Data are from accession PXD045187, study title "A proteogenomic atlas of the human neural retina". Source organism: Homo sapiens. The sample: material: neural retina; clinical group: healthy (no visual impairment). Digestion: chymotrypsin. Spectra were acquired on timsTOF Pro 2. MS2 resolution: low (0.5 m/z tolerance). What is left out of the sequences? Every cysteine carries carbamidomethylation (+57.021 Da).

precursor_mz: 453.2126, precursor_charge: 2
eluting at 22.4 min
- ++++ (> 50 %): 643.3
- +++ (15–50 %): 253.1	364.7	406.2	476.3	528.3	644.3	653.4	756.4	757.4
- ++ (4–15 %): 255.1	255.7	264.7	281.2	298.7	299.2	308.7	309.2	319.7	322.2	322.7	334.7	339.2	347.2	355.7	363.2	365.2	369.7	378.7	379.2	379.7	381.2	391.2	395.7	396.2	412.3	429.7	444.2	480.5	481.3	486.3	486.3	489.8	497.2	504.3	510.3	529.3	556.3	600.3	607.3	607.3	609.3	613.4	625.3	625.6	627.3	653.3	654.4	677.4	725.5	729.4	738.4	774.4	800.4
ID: DHKFDLM [secure]
Modifications: none | Intensity explained: 40% | Order not shown by the fragments: none
Fragment ions: [(653.4, "y(5)"), (395.7, "y(6)(2+)"), (253.1, "b(2)"), (381.2, "b(3)"), (528.3, "b(4)"), (643.3, "b(5)"), (756.4, "b(6)"), (363.2, "b(3)-H2O"), (510.3, "b(4)-H2O"), (625.3, "b(5)-H2O"), (738.4, "b(6)-H2O"), (444.2, "prec-H2O(2+)"), (529.3, "b(4) M+1"), (644.3, "b(5) M+1"), (654.4, "y(5) M+1")]